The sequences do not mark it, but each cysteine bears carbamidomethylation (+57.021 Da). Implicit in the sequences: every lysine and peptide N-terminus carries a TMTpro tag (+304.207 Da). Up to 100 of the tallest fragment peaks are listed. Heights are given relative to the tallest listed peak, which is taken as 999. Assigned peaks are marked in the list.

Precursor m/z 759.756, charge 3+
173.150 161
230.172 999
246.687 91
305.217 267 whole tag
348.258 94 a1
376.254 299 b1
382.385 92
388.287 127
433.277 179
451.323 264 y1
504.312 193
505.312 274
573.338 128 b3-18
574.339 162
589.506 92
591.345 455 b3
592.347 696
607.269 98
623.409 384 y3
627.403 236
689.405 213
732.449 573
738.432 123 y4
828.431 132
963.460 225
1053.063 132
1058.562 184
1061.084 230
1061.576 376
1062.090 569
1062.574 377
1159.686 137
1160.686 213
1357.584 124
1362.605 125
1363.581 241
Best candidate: ASQQEDSGKDATK 0.99
Modified residues: only the fixed ones
Monoisotopic mass: 2276.2430 Da
Explained intensity: 22%
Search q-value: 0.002
Protein: V-set and transmembrane domain-containing protein 2-like protein (Vstm2l, Q6PDS0)
Organism: Mus musculus
Order not shown by the fragments: S2-Q3, Q4-K9, A11-T12

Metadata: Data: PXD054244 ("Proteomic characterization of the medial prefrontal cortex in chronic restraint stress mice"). The sample was prepared from Mus musculus. Digestion of the proteins employed trypsin. Spectrometer: Orbitrap Fusion Lumos.